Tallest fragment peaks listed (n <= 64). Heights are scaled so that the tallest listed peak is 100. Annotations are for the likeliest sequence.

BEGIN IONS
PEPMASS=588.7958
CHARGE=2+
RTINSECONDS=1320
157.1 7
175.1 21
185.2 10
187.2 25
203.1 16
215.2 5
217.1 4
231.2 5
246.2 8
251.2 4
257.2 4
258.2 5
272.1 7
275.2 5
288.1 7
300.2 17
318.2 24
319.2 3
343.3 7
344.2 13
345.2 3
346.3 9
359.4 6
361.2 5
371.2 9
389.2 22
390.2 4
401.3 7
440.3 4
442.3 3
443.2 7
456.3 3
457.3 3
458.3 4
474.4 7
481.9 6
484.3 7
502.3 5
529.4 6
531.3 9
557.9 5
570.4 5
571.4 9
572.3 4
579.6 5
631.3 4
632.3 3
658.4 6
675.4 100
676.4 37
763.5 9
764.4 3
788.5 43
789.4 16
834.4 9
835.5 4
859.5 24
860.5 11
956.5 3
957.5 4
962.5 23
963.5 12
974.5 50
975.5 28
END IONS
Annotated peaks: [(275.2, "y2"), (346.3, "y3"), (531.3, "y5"), (675.4, "y7"), (788.5, "y8"), (859.5, "y9"), (974.5, "y10"), (203.1, "b2"), (318.2, "b3"), (389.2, "b4"), (502.3, "b5"), (257.2, "y2-H2O"), (258.2, "y2-NH3"), (456.3, "y4-H2O"), (658.4, "y7-NH3"), (956.5, "y10-H2O"), (957.5, "y10-NH3"), (185.2, "b2-H2O"), (300.2, "b3-H2O"), (371.2, "b4-H2O"), (484.3, "b5-H2O"), (175.1, "a2"), (361.2, "a4"), (571.4, "b6-H2O or y6-NH3"), (390.2, "b4 13C"), (676.4, "y7 13C"), (789.4, "y8 13C"), (860.5, "y9 13C"), (975.5, "y10 13C")]
Assignment: TTDALSGGQAQK - 0.99
Formula: C47H81N15O20 | Matched intensity: 68% | Neutral mass: 1175.577 Da | Stretches of unproven order: S6-G7, G8-Q9, Q11-K12

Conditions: The sample: organism: enrichment culture (Acetobacterium wieringae and Comamonas sp.); material: cells; medium: H2/bicarbonate minimal medium; treatment: no isoprene; time: 10 days. The peptides come from proteins digested with trypsin. Instrument used: Orbitrap Fusion Lumos. Fragmentation used: HCD. The fragment scans are low resolution (about ±0.5 m/z).